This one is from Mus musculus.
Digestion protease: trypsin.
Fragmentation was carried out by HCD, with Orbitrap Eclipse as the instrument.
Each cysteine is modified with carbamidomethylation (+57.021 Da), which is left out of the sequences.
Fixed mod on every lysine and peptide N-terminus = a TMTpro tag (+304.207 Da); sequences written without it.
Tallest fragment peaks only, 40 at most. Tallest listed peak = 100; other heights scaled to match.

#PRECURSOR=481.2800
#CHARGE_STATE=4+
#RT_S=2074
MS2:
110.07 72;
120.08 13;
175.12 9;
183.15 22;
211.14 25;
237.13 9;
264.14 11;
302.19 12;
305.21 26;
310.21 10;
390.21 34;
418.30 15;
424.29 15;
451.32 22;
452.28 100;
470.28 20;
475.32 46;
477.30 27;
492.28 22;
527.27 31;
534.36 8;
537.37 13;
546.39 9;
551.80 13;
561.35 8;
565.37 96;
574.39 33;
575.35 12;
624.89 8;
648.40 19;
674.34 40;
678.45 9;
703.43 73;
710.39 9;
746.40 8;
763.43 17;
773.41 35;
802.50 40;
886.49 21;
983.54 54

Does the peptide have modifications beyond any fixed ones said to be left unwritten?
No, none to report.

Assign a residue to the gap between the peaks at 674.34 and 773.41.
The observed gap, 99.07, agrees with the residue mass of valine (V), 99.07.

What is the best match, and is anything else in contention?
LGVEVHPLVFHTNR, 99%

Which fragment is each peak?
immonium H = 110.07 | immonium F = 120.08 | y(1) = 175.12 | PL-CO internal = 183.15 | PL internal = 211.14 | VH internal = 237.13 | y(4)++ = 264.14 | intact tag = 305.21 | PLV internal = 310.21 | y(3) = 390.21 | b(1) = 418.30 | b(6)++ = 470.28 | b(2) = 475.32 | y(8)++ = 492.28 | y(4) = 527.27 | a(3) = 546.39 | y(9)-H2O++ = 551.80 | b(3) = 574.39 | b(8)++ = 575.35 | b(9)++ = 624.89 | y(5) = 674.34 | b(4) = 703.43 | y(6) = 773.41 | b(5) = 802.50 | y(7) = 886.49 | y(8) = 983.54

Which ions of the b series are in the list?
b1, b2, b3, b4, b5, b6, b8 and b9.

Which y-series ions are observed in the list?
y1, y3, y4, y5, y6, y7 and y8.